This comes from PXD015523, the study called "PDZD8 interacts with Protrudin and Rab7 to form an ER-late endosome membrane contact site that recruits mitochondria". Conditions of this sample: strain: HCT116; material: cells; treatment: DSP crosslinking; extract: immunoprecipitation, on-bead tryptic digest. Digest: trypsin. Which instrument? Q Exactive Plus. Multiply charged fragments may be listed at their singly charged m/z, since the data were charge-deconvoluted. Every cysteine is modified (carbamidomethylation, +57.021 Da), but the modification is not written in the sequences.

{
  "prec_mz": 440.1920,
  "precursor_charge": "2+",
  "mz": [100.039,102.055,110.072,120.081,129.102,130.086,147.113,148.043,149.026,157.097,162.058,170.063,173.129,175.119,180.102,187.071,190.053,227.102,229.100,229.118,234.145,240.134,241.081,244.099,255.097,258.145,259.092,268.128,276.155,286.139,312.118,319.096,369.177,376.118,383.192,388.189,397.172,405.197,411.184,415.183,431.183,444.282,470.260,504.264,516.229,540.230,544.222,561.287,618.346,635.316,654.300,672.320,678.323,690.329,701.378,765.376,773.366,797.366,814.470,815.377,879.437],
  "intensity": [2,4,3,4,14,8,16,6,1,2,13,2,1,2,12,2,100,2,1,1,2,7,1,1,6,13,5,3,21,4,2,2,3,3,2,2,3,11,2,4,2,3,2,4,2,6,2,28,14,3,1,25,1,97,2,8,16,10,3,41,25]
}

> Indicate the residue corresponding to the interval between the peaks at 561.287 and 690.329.
Gap of 129.042 observed, consistent with residue mass 129.043 for glutamate (E).

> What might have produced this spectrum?
(ac)-M(ox)EGVEEK (confidence 0.99)

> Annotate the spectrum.
102.06 [imm E], 129.10 [y1-H2O], 130.09 [y1-NH3], 147.11 [y1], 157.10 [internal GV], 162.06 [a1], 187.07 [internal EG], 190.05 [b1], 229.12 [internal VE], 241.08 [internal EE-H2O], 255.10 [b2-CH4SO], 258.15 [y2-H2O], 259.09 [internal EE], 268.13 [internal EGV-H2O], 276.16 [y2], 286.14 [internal EGV], 312.12 [b3-CH4SO], 319.10 [b2], 376.12 [b3], 405.20 [y3], 411.18 [b4-CH4SO], 415.18 [internal EGVE], 431.18 [p-H2O++], 504.26 [y4], 540.23 [b5-CH4SO], 561.29 [y5], 672.32 [y6-H2O], 690.33 [y6]